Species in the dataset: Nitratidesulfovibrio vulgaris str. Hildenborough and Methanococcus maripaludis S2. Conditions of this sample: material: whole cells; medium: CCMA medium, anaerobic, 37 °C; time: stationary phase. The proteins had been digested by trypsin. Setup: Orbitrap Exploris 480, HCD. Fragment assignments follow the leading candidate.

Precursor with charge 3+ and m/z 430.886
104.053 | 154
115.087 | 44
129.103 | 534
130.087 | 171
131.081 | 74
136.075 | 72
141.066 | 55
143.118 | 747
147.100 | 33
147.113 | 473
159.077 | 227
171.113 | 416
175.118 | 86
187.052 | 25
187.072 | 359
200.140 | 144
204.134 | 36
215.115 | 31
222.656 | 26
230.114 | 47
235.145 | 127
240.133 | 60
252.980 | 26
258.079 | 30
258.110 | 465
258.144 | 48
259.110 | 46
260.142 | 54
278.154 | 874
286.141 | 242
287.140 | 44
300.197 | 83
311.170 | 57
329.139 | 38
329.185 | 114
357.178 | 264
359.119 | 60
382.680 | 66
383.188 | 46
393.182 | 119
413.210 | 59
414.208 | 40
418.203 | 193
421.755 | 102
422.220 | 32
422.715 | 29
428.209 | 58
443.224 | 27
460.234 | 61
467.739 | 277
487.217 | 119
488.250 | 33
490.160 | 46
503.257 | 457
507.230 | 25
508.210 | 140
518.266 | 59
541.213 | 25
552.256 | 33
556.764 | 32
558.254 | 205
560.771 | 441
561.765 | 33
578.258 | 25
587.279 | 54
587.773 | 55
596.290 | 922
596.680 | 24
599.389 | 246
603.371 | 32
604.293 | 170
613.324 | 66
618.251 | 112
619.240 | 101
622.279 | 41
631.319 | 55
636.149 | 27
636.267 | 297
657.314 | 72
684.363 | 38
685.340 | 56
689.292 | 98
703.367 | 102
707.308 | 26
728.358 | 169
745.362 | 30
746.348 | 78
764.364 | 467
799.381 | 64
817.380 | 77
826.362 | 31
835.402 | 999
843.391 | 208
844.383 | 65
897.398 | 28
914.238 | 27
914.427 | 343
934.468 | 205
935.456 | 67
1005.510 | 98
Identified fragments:
147.113  y1 +K
278.154  y2 +M
393.182  y3 +D
508.210  y4 +D
636.267  y5 +Q
764.364  y6 +K
835.402  y7 +A
418.203  y7 2+
934.468  y8 +V
467.739  y8 2+
1005.510  y9 +A
503.257  y9 2+
560.771  y10 2+ +D
596.290  y11 2+ +A
171.113  b2 +VA
286.141  b3 +D
357.178  b4 +A
129.103  y1-H2O
130.087  y1-NH3
260.142  y2-H2O
619.240  y5-NH3
746.348  y6-H2O
552.256  y10-NH3 2+
587.279  y11-H2O 2+
587.773  y11-NH3 2+
143.118  a2
258.144  a3
329.185  a4
159.077  int AD-CO
187.072  int AD
200.140  int AK
258.110  int ADA
359.119  int QDD
443.224  int AKQD
487.217  int KQDD
490.160  int QDDM
104.053  M immonium
Putative IDs:
1. VADAVAKQDDMK (prob. 0.99)
Modifications: none
Chemical formula: C53H91N15O20S
Explained intensity: 71%
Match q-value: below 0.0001
Protein match: Glyceraldehyde-3-phosphate dehydrogenase (gap, Q6M0E6)
Position in protein: 16-27
Neutral mass: 1289.636 Da
Order not fixed by the main ion series: none